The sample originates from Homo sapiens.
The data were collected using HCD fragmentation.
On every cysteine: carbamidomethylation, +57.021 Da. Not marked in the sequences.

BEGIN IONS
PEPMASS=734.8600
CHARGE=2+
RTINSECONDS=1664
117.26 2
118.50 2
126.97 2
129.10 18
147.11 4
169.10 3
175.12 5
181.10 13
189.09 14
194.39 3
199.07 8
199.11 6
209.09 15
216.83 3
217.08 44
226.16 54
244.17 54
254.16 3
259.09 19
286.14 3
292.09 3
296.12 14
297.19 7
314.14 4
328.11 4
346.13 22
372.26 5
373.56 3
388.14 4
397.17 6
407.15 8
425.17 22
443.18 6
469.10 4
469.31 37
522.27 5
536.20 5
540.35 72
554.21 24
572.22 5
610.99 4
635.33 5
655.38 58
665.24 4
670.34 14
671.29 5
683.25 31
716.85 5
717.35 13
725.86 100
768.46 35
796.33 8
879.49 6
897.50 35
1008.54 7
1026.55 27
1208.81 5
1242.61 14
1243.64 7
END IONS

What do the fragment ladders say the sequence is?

The uncharged mass of the precursor at m/z 734.8600 (2+) is 1467.705 Da.

From the C-terminus, the y series, with water plus one proton (19.018) as its origin:
y1 147.11: +128.09 = K
y2 244.17: +97.06 = P
y3 372.26: +128.09 = K
y4 469.31: +97.05 = P
y5 540.35: +71.04 = A
y6 655.38: +115.03 = D
y7 768.46: +113.08 = L/I
y8 897.50: +129.04 = E
y9 1026.55: +129.05 = E
y11 1242.61: +216.06 = a gap consistent with D + T, or E + S
The last y ion falls 226.10 short of MH+, which corresponds to a gap consistent with E + P

b ladder as read from the N-terminus, with a proton (1.007) as the base:
b? 314.14: +313.13 = a gap of unknown composition
b? 443.18: +129.04 = E
b? 572.22: +129.04 = E

From b 314.14, y 1242.61 and the neutral mass: 87.03 = S

The steps fix (226.10 Da)SEEELDAPKPK, where a mass stands for residues that they leave open. I and L are not distinguished.

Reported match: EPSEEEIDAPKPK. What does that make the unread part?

226.10: EP, 226.095 by calculation
Whole peptide: calculated 1467.709 Da, measured 1467.705.

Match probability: 0.99
Interpreted peaks:
y1-18: 129.10
y1: 147.11
internal-AP: 169.10
internal-SE-28: 189.09
internal-SE-18: 199.07
a2: 199.11
b2-18: 209.09
internal-SE: 217.08
y2-18: 226.16
y2: 244.17
internal-EE: 259.09
a3: 286.14
b3-18: 296.12
internal-APK: 297.19
b3: 314.14
internal-SEE-18: 328.11
internal-SEE: 346.13
y3: 372.26
internal-EEE: 388.14
b4-18: 425.17
b4: 443.18
y4: 469.31
y5: 540.35
b5-18: 554.21
b5: 572.22
y6: 655.38
y12^2: 670.34
b6-18: 683.25
parent-18^2: 725.86
y7: 768.46
b7-18: 796.33
y8-18: 879.49
y8: 897.50
y9-18: 1008.54
y9: 1026.55
y11: 1242.61